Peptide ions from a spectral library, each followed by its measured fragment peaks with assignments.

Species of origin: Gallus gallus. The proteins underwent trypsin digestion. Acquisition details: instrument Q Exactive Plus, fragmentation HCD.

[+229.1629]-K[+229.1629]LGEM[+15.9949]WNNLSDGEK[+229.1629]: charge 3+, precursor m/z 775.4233
110.072,17.24
136.076,11.48
175.119,22.87
193.098,10.21
230.170,100.00 = whole tag
248.180,13.37
255.145,9.76
301.246,8.78
329.237,10.11
344.213,13.08
376.275,57.19 = y1
429.796,14.82
443.791,33.19 = b4(2+)
471.315,9.45
485.312,24.02
488.249,10.02
517.312,16.82 = b5(2+)
551.344,14.27
562.339,70.34 = y3
564.353,14.05
596.351,8.60
635.371,46.30
653.365,9.37
667.372,21.40 = b7(2+)
677.365,28.59 = y4
678.393,14.98
691.890,8.65
692.392,72.91
724.387,36.41 = b8(2+)
726.933,8.69
729.431,12.36
730.432,18.36
732.355,14.96
734.941,8.66
742.414,9.65
742.737,13.89
742.945,9.03
748.090,18.53
748.414,65.59
748.934,21.60
752.884,12.51
753.754,21.96
754.089,86.28 = precursor-CH4SO(3+)
758.410,9.55
764.399,84.28 = y5
765.919,11.77
766.391,8.94
766.932,16.44
769.747,35.34 = precursor-NH3(3+)
804.480,8.47
820.377,10.72
841.442,10.27
849.967,11.10
850.455,8.70
877.481,11.09 = y6
886.573,8.57 = b4
991.530,14.75 = y7
998.015,8.29
1043.553,11.79
1044.550,13.01
1051.556,16.25
1083.560,12.78
1105.545,12.52
1393.731,9.67
Confidence: 99%

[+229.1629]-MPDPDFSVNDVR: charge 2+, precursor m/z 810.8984
104.053,2.83 = Imm-M
110.071,16.65
115.087,2.86
116.495,3.12
116.502,3.95
120.081,10.76 = Imm-F
136.076,18.92
158.092,3.87 = y1-NH3
173.150,2.50
175.119,30.30 = y1
175.156,6.25
185.092,2.85 = PD-CO internal
188.159,7.30
213.087,7.71 = PD internal
217.900,2.79
229.167,3.94
230.170,94.24 = whole tag
230.193,3.84
248.180,7.59
257.160,3.61 = y2-NH3
274.187,100.00 = y2
333.215,37.33 = a1
361.210,54.20 = b1
376.276,9.08
392.202,2.76
409.231,4.16
429.175,2.75
476.305,2.52
486.229,2.43 = y4-NH3
501.306,4.79
503.260,2.41 = y4
545.853,2.62
557.283,3.44
573.289,58.59 = b3
689.356,2.55 = y6
732.333,3.55
761.425,2.86
774.365,3.00
775.328,3.00
785.365,16.89 = b5
788.923,2.40
796.847,2.78
801.900,4.85
836.424,31.45 = y7
837.414,2.66
853.866,8.20
861.396,4.66
876.466,4.27
899.519,2.80
919.902,3.47
932.430,3.54 = b6
987.405,2.98
1001.450,3.28 = b7-H2O
1019.466,3.74 = b7
1030.491,3.87 = y9-H2O
1031.470,5.77 = y9-NH3
1048.505,86.52 = y9
1095.536,2.69
1260.581,19.23 = y11
1347.605,15.30 = b10
1391.622,3.08
1462.686,5.19
1463.656,7.29
1465.695,3.24
Confidence: 99%

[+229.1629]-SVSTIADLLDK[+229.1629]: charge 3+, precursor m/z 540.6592
120.080,8.40
136.240,5.24
151.224,5.69
197.205,4.73
201.123,12.20 = DL-CO internal
205.482,5.33
213.003,6.29
218.519,6.49
229.119,5.43 = DL internal
230.170,22.41 = whole tag
300.156,5.49 = IAD internal
323.212,4.79
350.216,12.66
357.217,5.45
375.272,6.46
376.275,77.69 = y1
412.231,6.21
416.266,10.25 = b2
491.301,100.00 = y2
503.301,14.10 = b3
576.358,6.31 = a4
586.336,27.22 = b4-H2O
603.358,8.39
604.348,76.81 = b4
605.371,7.98
689.436,5.63 = a5
699.418,5.88 = b5-H2O
717.430,29.39 = b5
718.447,5.99
809.404,5.70
832.497,11.55 = y5
903.496,97.90 = b7
1028.365,6.37
Confidence: 99%

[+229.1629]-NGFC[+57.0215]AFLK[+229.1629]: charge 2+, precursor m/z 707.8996
110.071,38.38
120.081,17.08 = Imm-F
136.075,10.22
139.966,4.09
156.122,4.11
173.149,13.73
175.118,4.04
186.152,6.19
188.160,3.64
226.118,2.92
229.166,4.41
230.169,87.33 = whole tag
247.196,4.68
248.179,5.51
252.109,3.25
316.216,7.08 = a1
344.212,20.25 = b1
358.227,3.92
373.237,3.76 = a2
376.275,51.15 = y1
401.234,12.00 = b2
423.706,3.44
437.706,9.76
463.306,9.73
476.234,5.00
484.322,3.81
485.323,4.14
489.358,20.14 = y2
494.727,14.45
501.323,8.15
520.308,12.29 = a3
548.301,12.78 = b3
554.261,3.18
568.259,4.65
578.327,4.85
590.276,12.94
600.387,4.70
636.424,15.16 = y3
680.336,7.39
691.415,2.97
698.457,2.84
698.882,5.42
699.384,20.62 = precursor-NH3(2+)
737.344,14.52
751.372,5.26 = a5
779.368,18.92 = b5
813.525,5.27
814.540,9.40
867.493,12.15 = y5
898.452,8.75
926.432,22.00 = b6
930.509,3.24
951.426,2.82
952.433,3.01
1011.510,3.09
1014.552,3.67 = y6
1039.517,11.29 = b7
1057.528,4.24
1071.584,12.73 = y7
1185.623,11.71
1242.644,9.53
1256.754,6.19
1258.658,8.29
1259.673,100.00
Confidence: 99%